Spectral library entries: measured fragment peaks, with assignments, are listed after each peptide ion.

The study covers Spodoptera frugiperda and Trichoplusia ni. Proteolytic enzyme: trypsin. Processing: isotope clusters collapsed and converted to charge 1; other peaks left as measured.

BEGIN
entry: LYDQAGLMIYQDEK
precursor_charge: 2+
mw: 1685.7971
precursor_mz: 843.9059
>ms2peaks
1096.535: 999 <y9>
682.305: 749 <y5>
1167.574: 615 <y10>
249.160: 586 <a2>
926.429: 570 <y7>
136.076: 430 <immonium Y>
1410.659: 416 <y12>
795.390: 385 <y6>
391.181: 376 <y3>
519.242: 296 <y4>
277.155: 237 <b2>
407.156: 193 <internal YDQ>
1039.515: 181 <y8>
244.093: 179 <internal DQ>
502.218: 157 <y4-NH3>
1278.603: 153
276.155: 115 <y2>
315.130: 96 <internal DQA>
409.208: 88
501.235: 85 <y4-H2O>
1295.632: 84 <y11>
302.153: 80 <internal GLM>
478.194: 77 <internal YDQA>
279.099: 76 <internal YD>
353.183: 73
258.145: 69 <y2-H2O>
892.428: 63 <b8>
292.129: 58 <internal YQ>
616.277: 57
546.260: 55
485.239: 53
894.465: 52
729.362: 51
484.221: 49
591.276: 49 <b5>
133.061: 48
147.113: 48 <y1>
415.237: 44 <internal GLMI>
355.122: 43 <internal QDE-H2O>
373.189: 43 <internal AGLM>
647.270: 38
296.122: 38
372.154: 37 <internal DQAG>
129.102: 37 <y1-H2O>
486.274: 36
648.299: 36 <b6>
536.200: 35 <internal YQDE>
325.188: 35
597.310: 34
1393.623: 33
245.132: 32 <internal LM>
227.066: 32
603.276: 32
821.382: 31
468.212: 31
631.282: 30
242.150: 30 <internal AGL>
200.104: 29 <internal QA>
373.136: 28 <internal QDE>
405.214: 28 <internal IYQ>
779.345: 28
1574.728: 28
639.318: 27 <y11-H2O 2+>
651.286: 27
END
Confidence in the match: 99%

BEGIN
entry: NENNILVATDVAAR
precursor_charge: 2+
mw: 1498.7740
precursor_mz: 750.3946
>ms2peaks
915.529: 999 <y9>
823.399: 867
802.444: 678 <y8>
703.378: 452 <y7>
936.471: 432
187.107: 258 <internal DV-CO>
766.372: 168
244.094: 156 <b2>
1106.554: 150
416.261: 136 <y4>
472.177: 134 <b4>
178.236: 109
175.119: 89 <y1>
1256.688: 85 <y12>
1206.582: 81
1028.595: 78 <y10>
181.072: 76
1142.640: 70 <y11>
358.137: 69 <b3>
585.263: 69 <b5>
297.121: 63
1285.600: 58
632.338: 58 <y6>
1143.664: 56
215.102: 55 <internal DV>
246.153: 55 <y2>
147.389: 55
342.181: 53
229.093: 52 <internal NN>
1019.511: 50
603.314: 49
455.155: 47 <b4-NH3>
568.234: 44 <b5-NH3>
298.464: 41
341.108: 40 <b3-NH3>
130.086: 39
158.878: 37
196.723: 36
185.503: 36
171.385: 35
153.078: 32
129.102: 31
125.452: 29
120.080: 28
END
Confidence in the match: 99%

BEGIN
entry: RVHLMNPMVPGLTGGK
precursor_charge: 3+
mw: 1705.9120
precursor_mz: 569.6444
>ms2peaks
629.362: 999 <y7>
751.403: 959 <b6>
848.457: 521 <b7>
728.432: 213 <y8>
506.321: 154 <b4>
723.405: 131 <a6>
393.236: 127 <b3>
956.526: 115 <y10>
979.498: 113 <b8>
951.501: 94 <a8>
637.359: 80 <b5>
532.310: 70 <y6>
1078.559: 65 <b9>
229.101: 63 <internal PM>
1050.569: 62 <a9>
611.349: 53 <y7-H2O>
962.474: 47 <b8-NH3>
859.479: 45 <y9>
410.737: 37
261.156: 35 <y3>
903.501: 35
201.106: 31 <internal PM-CO>
319.184: 28 <b5 2+>
501.268: 28
328.169: 26 <internal PMV>
478.763: 26 <y10 2+>
609.370: 24 <a5>
734.378: 22 <b6-NH3>
780.445: 21
268.166: 20 <internal PGL>
178.212: 19
475.286: 18 <y5>
478.324: 18 <a4>
682.395: 17
369.214: 16 <internal PGLT>
1070.559: 15 <y11>
962.463: 14
END
Confidence in the match: 99%